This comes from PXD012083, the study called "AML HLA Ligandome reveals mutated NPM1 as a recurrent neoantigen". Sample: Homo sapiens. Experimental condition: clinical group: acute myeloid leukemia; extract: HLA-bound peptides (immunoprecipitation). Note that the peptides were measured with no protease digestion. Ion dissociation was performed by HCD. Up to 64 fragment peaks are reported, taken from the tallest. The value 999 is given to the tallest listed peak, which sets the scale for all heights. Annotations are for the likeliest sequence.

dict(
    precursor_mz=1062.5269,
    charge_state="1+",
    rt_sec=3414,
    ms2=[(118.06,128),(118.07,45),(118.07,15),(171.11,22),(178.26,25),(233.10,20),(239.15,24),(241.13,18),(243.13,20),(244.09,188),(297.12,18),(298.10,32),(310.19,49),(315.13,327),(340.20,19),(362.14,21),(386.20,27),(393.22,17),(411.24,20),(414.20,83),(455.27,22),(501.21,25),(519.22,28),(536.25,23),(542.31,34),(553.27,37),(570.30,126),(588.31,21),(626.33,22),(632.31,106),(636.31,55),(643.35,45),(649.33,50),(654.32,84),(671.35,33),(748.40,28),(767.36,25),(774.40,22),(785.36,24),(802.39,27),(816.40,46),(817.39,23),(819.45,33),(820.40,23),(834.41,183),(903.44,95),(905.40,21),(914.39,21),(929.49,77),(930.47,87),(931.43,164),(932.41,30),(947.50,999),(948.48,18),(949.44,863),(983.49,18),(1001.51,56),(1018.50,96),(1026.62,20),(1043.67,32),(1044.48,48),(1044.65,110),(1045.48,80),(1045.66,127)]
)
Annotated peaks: 947.50 (y8); 315.13 (b3); 244.09 (b2); 931.43 (b8); 570.30 (b5); 632.31 (y5-NH3); 930.47 (y8-NH3); 654.32 (b6-NH3); 414.20 (b4); 929.49 (y8-H2O); 649.33 (y5); 643.35 (a6); 553.27 (b5-NH3); 542.31 (a5); 671.35 (b6); 819.45 (y7); 748.40 (y6); 802.39 (b7); 386.20 (a4); 785.36 (b7-NH3); 455.27 (internal-QAVR); 774.40 (a7); 171.11 (internal-AV); 362.14 (internal-TME); 243.13 (y2-H2O); 233.10 (internal-TM)
Assignment: DQAVRTMEI
Conf.: very strong
Runners-up: n/a
Modifications: none | Mass error: +2.0 ppm | Bonds covered: 8 of 8 | Protein: Bridging integrator 2 (BIN2, Q9UBW5) | Position in protein: 119-127 | Species: Homo sapiens